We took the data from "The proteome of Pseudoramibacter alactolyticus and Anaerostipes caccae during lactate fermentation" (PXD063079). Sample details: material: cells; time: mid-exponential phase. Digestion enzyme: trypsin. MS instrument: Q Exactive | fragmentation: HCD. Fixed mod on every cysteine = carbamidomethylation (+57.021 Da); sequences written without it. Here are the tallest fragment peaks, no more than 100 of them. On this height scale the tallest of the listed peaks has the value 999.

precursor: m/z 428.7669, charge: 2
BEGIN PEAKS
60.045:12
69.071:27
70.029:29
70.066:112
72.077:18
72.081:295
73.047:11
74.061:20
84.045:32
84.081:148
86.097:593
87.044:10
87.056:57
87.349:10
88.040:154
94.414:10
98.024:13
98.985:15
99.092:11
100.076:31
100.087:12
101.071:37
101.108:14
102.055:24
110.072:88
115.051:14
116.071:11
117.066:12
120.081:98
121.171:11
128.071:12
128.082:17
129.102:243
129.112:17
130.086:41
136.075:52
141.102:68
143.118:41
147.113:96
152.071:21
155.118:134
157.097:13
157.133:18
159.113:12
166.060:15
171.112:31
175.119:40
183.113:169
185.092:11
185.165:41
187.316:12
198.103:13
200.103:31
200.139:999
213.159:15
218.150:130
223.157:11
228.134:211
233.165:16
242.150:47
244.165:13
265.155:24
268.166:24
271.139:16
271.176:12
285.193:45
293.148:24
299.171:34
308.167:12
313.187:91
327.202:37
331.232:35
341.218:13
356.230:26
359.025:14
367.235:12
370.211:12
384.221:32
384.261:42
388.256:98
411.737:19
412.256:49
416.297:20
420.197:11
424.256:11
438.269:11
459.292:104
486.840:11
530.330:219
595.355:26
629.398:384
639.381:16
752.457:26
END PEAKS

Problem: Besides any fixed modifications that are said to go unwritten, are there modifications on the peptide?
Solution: The answer is no.

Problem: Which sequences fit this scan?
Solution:
#1 NIVAAGLAK [99%]

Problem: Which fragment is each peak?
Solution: 72.08 (imm V), 84.08 (imm K-NH3), 86.10 (imm L/I), 87.06 (a1), 101.11 (imm K), 129.10 (y1-H2O), 130.09 (y1-NH3), 143.12 (internal VA-CO), 147.11 (y1), 171.11 (internal VA), 185.17 (internal IV-CO), 200.10 (internal AAG), 200.14 (a2), 213.16 (internal IV), 218.15 (y2), 228.13 (b2), 242.15 (internal VAA), 299.17 (internal VAAG), 313.19 (internal AAGL), 327.20 (b3), 331.23 (y3), 388.26 (y4), 459.29 (y5), 530.33 (y6), 629.40 (y7), 639.38 (b7)

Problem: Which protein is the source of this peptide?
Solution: S-adenosylmethionine synthase (metK, E6MFN3, Pseudoramibacter alactolyticus), residues 290 to 298.

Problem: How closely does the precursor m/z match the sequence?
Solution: With a calculated m/z of 428.7662, the error comes to +1.7 ppm.

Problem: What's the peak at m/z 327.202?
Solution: It is b3 at m/z 327.202: the first 3 residues (NIV), charge 1+.

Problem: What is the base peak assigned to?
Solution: That's a2 at m/z 200.139, in other words the first 2 residues (NI), charge 1+, minus CO.